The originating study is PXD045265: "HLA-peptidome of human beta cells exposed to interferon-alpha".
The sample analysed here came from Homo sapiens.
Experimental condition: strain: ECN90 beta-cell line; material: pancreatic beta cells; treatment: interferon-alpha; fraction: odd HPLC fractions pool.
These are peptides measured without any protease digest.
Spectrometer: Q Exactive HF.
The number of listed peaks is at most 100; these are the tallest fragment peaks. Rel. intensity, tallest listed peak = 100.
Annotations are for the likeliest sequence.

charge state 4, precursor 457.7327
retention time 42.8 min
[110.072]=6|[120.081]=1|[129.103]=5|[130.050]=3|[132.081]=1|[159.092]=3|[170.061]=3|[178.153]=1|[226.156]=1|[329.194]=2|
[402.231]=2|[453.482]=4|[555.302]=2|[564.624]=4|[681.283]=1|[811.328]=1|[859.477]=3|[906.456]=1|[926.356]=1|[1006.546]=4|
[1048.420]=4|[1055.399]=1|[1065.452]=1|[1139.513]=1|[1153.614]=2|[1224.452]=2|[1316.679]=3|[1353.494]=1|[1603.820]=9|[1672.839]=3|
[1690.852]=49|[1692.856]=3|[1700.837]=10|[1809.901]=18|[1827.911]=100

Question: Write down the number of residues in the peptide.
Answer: It contains 15 residues.

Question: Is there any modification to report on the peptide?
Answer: No.

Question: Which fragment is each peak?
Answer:
| m/z | ion |
|---|---|
| 329.194 | y3+ |
| 859.477 | y8+ |
| 1006.546 | y9+ |
| 1153.614 | y10+ |
| 1316.679 | y11+ |
| 1603.820 | y13+ |
| 1690.852 | y14+ |
| 555.302 | y5-NH3+ |
| 1672.839 | y14-H2O+ |
| 1139.513 | b9-H2O+ |
| 1827.911 | parent+ |
| 110.072 | Imm-H |
| 120.081 | Imm-F |

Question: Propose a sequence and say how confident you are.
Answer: HSMRYFFTSVSRPGR
Match confidence: almost certain

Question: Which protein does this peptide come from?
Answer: HLA class I histocompatibility antigen, A alpha chain (HLA-A, P04439), residues 27 to 41.